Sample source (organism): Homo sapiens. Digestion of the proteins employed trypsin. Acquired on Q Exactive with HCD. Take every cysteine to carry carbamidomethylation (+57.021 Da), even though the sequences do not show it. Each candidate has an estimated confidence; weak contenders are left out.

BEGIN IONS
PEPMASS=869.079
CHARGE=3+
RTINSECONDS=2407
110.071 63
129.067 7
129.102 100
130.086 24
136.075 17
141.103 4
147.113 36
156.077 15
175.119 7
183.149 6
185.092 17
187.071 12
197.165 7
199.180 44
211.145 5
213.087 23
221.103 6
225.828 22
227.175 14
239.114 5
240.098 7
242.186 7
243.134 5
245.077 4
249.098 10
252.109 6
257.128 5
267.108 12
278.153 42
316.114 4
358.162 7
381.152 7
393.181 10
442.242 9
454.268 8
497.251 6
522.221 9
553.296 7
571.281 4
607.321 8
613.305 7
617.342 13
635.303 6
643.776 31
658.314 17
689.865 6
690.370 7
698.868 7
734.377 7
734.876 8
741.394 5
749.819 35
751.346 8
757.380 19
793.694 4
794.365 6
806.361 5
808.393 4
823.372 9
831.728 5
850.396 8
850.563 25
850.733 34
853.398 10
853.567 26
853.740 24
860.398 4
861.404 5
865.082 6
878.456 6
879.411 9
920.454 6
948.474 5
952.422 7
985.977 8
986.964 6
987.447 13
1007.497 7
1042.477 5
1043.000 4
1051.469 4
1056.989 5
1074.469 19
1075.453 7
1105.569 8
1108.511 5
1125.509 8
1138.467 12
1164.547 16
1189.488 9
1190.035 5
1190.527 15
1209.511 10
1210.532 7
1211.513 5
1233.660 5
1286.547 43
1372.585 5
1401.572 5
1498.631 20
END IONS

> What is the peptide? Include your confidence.
IIEHNIRNDKYAGEEGMIEDMK
Estimated confidence: 0.99

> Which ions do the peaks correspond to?
- 110.071: immonium H
- 129.102: y1-H2O
- 130.086: y1-NH3
- 136.075: immonium Y
- 147.113: y1
- 199.180: a2
- 227.175: b2
- 278.153: y2
- 316.114: internal-GEE
- 358.162: internal-IED
- 381.152: internal-EHN
- 393.181: y3
- 522.221: y4
- 553.296: b9++
- 607.321: b5
- 617.342: b10++
- 635.303: y5
- 689.865: b11-H2O++
- 690.370: b11-NH3++
- 698.868: b11++
- 734.377: b12++
- 734.876: b12++ iso1
- 793.694: y20+++
- 823.372: y7
- 920.454: b16++
- 952.422: y8
- 985.977: b17++
- 1056.989: y18++
- 1105.569: b9
- 1125.509: y19++
- 1138.467: y10
- 1164.547: b20++
- 1190.035: y20++
- 1209.511: y11
- 1233.660: b10
- 1372.585: y12